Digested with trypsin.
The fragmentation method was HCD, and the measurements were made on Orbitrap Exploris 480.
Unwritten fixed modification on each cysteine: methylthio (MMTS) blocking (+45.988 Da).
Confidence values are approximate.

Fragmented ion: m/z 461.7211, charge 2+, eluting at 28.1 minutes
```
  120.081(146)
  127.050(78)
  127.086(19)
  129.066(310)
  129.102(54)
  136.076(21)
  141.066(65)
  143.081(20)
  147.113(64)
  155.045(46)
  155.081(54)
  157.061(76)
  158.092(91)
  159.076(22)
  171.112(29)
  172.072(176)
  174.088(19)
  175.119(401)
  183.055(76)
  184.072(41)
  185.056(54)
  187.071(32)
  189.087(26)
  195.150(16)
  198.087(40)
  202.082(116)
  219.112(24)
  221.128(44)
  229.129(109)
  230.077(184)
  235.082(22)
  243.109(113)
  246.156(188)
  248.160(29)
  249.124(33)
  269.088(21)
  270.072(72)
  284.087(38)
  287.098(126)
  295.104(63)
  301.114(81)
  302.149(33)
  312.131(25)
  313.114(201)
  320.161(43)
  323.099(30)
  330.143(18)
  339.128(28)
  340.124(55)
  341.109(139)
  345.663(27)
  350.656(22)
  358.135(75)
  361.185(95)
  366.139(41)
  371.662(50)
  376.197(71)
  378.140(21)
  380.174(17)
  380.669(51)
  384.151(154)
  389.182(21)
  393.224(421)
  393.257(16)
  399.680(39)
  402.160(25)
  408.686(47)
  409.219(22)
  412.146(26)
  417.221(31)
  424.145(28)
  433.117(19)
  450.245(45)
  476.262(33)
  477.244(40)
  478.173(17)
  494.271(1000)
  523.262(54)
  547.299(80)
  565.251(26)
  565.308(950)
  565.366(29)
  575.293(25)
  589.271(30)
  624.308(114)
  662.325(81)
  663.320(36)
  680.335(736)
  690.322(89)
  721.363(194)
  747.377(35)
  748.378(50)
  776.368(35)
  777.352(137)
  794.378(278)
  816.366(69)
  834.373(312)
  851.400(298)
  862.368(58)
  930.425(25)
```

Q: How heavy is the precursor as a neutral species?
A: It comes to 921.428 Da, via (m/z − 1.00728) × 2.

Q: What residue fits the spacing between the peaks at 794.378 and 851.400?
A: The gap comes to 57.022. The residue that fits is glycine (G), residue mass 57.021.

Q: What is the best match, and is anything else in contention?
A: AGNDATFAR
Estimated confidence: very strong, 99%

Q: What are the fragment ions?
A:
| m/z | ion |
|---|---|
| 120.081 | imm. F |
| 129.066 | b2 |
| 158.092 | y1-NH3 |
| 159.076 | internal DA-CO |
| 172.072 | internal GN |
| 175.119 | y1 |
| 187.071 | internal DA |
| 202.082 | internal ND-CO |
| 219.112 | internal FA |
| 221.128 | internal TF-CO |
| 229.129 | y2-NH3 |
| 230.077 | internal ND |
| 243.109 | b3 |
| 246.156 | y2 |
| 249.124 | internal TF |
| 287.098 | internal GND |
| 301.114 | internal NDA |
| 302.149 | internal ATF-H2O |
| 320.161 | internal ATF |
| 330.143 | a4 |
| 340.124 | b4-H2O |
| 341.109 | b4-NH3 |
| 358.135 | b4 |
| 376.197 | y3-NH3 |
| 389.182 | y7-NH3^2 |
| 393.224 | y3 |
| 402.160 | internal NDAT |
| 412.146 | b5-NH3 |
| 476.262 | y4-H2O |
| 477.244 | y4-NH3 |
| 494.271 | y4 |
| 547.299 | y5-H2O |
| 565.308 | y5 |
| 662.325 | y6-H2O |
| 680.335 | y6 |
| 776.368 | y7-H2O |
| 777.352 | y7-NH3 |
| 794.378 | y7 |
| 834.373 | y8-NH3 |
| 851.400 | y8 |

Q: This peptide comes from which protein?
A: Uncharacterized protein (AXG93_48s1110, A0A176VWI1), residues 1133 to 1141 (shared; other genes: 1).

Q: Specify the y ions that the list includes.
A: y1, y2, y3, y4, y5, y6, y7 and y8.